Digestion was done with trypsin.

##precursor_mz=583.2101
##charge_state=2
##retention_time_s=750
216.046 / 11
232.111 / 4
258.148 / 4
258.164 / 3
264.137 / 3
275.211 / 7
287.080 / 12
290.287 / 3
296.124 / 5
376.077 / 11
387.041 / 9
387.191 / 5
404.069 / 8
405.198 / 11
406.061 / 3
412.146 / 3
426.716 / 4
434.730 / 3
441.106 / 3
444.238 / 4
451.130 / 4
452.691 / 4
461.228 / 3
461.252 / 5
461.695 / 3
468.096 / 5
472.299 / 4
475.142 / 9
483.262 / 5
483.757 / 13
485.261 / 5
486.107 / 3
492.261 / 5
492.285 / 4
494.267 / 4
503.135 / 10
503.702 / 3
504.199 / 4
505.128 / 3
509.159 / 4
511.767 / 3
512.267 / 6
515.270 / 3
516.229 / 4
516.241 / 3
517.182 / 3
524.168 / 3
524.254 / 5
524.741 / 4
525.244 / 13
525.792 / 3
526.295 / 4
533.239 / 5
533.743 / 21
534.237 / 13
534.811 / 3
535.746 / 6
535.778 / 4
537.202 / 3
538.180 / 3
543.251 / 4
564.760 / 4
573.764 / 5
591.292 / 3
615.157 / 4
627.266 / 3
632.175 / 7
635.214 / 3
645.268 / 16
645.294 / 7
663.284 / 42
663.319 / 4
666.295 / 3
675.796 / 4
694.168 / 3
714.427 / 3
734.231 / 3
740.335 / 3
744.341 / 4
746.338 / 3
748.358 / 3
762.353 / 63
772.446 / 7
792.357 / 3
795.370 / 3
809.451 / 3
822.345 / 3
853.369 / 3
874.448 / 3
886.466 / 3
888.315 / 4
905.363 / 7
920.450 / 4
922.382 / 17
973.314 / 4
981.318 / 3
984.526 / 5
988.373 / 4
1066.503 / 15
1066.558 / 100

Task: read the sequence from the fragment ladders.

From precursor m/z 583.2101 and charge 2+, the neutral mass comes to 1164.406 Da.

y series, C-terminal residue first, counted from water plus a proton (19.018):
y 405.198: +386.180 = a gap (residues unknown)
y 534.237: +129.039 = E
y 663.284: +129.047 = E
y 762.353: +99.069 = V
y 922.382: +160.029 = C(+57.02)
From the last y ion up to MH+: 243.03 = Y(+79.97)

Take a proton (1.007) as the start and read the b series from the N-terminus:
b 404.069: +403.062 = a gap (residues unknown)
b 503.135: +99.066 = V
b 632.175: +129.040 = E

So far the sequence reads Y[Phospho]C[Carbamidomethyl]VEE[gap 386.180], with masses in place of the unread parts.

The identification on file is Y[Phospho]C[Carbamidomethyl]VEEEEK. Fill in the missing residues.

EEK weighs 386.180, for the gap of 386.180.
Total: 1164.405 Da calculated, 1164.406 Da from the precursor.

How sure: almost certain, 99%
Peak identities: 258.148 [y2-H2O]; 376.077 [a2]; 387.191 [y3-H2O]; 404.069 [b2]; 405.198 [y3]; 452.691 [y7-H2O^2]; 461.695 [y7^2]; 475.142 [a3]; 503.135 [b3]; 516.229 [y4-H2O]; 517.182 [int. EEEE]; 534.237 [y4]; 632.175 [b4]; 645.268 [y5-H2O]; 663.284 [y5]; 744.341 [y6-H2O]; 762.353 [y6]; 905.363 [y7-NH3]; 922.382 [y7]